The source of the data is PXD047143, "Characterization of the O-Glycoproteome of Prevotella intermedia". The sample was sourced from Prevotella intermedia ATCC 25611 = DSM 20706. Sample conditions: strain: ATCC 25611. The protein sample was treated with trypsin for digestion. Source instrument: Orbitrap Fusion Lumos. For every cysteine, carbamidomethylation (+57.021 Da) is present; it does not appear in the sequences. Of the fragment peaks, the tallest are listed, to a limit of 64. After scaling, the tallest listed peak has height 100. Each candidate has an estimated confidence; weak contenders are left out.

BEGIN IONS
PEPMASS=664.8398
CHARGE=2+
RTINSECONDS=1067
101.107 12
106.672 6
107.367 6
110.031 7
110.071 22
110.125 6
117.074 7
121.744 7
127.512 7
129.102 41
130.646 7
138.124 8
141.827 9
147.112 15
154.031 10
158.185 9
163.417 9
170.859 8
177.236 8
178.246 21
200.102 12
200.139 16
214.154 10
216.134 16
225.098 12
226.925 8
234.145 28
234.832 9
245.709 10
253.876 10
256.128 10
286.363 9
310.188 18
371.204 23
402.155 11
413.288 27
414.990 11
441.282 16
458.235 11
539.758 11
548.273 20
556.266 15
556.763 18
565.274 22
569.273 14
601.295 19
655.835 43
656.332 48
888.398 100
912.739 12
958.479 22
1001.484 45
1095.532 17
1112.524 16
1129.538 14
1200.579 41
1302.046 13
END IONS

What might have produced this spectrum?
#1 KAQIGCNVSHSK - almost certain, 99%

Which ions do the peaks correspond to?
101.107 = a1+; 110.071 = immonium H; 129.102 = y1-H2O+; 147.112 = y1+; 200.102 = int(AQ); 200.139 = b2+; 216.134 = y2-H2O+; 225.098 = int(SH); 234.145 = y2+; 310.188 = b3-H2O+; 371.204 = y3+; 413.288 = a4+; 441.282 = b4+; 458.235 = y4+; 539.758 = b10-NH3++; 548.273 = b10++; 556.266 = y10-H2O++; 556.763 = y10-NH3++; 565.274 = y10++; 655.835 = precursor-H2O++; 656.332 = precursor-NH3++; 888.398 = y8+; 958.479 = b9+; 1001.484 = y9+; 1095.532 = b10+; 1112.524 = y10-NH3+; 1129.538 = y10+; 1200.579 = y11+

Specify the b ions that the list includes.
b2, b4, b9 and b10.

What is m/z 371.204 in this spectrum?
Assignment for m/z 371.204: y3+, i.e. the last 3 residues (HSK), charge 1+.

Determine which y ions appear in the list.
y1, y2, y3, y4, y8, y9, y10 and y11.

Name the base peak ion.
That peak, m/z 888.398, is y8+: the last 8 residues (GCNVSHSK), charge 1+.